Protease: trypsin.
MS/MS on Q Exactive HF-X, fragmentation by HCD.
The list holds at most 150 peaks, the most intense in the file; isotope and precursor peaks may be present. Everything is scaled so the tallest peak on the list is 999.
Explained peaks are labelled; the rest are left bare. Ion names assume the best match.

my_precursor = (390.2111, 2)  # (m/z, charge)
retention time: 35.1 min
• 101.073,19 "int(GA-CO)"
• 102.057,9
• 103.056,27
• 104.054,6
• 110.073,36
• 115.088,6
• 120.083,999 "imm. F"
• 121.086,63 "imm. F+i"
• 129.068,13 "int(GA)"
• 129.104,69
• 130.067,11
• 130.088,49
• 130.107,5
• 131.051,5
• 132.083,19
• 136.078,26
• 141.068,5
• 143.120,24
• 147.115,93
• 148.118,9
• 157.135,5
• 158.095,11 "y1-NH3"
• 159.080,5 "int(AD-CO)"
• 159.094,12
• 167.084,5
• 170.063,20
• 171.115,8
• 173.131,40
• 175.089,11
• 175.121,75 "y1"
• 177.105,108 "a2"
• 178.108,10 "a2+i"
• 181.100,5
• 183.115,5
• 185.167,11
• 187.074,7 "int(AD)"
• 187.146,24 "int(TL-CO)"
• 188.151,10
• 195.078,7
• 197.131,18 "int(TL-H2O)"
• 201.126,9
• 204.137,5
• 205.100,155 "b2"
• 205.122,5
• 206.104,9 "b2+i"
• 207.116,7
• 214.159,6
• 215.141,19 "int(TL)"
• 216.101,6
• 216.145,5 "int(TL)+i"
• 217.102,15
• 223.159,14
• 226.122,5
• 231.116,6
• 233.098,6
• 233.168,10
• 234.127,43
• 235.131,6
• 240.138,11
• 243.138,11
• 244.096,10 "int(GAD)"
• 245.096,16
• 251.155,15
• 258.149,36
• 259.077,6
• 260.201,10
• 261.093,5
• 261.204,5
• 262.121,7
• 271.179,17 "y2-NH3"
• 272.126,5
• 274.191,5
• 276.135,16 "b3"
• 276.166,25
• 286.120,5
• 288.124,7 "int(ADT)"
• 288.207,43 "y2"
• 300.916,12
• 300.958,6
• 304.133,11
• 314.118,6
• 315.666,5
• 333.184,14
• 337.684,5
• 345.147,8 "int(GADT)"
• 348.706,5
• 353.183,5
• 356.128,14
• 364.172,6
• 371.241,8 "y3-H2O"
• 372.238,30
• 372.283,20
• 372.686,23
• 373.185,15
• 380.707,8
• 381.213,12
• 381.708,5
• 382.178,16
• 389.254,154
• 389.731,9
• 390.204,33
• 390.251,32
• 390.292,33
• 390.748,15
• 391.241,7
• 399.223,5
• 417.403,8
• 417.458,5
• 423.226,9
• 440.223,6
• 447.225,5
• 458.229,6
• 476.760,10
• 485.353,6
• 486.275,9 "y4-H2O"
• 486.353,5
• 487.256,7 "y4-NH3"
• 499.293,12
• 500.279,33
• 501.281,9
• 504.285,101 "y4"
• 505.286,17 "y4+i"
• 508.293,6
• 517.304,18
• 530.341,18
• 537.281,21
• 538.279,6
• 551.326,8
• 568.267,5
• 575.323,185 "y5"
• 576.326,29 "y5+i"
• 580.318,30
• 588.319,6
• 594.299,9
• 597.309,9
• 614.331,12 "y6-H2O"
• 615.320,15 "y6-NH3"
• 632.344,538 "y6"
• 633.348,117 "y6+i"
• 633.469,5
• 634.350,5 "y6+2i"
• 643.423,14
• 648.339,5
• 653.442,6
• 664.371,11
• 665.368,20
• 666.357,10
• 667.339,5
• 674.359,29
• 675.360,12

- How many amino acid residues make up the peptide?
  7 residues long.

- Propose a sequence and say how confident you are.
  FGADTLR
Reliability: 95%
Could also be: -

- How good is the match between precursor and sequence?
  Calculation gives m/z 390.2060, hence an error of +13.2 ppm.

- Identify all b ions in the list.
  b2 and b3.

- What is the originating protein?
  Leucine--tRNA ligase (leuS, A0AB35FZN8, Leuconostoc gelidum), residues 593 to 599; the same sequence is also encoded elsewhere (other genes: 7).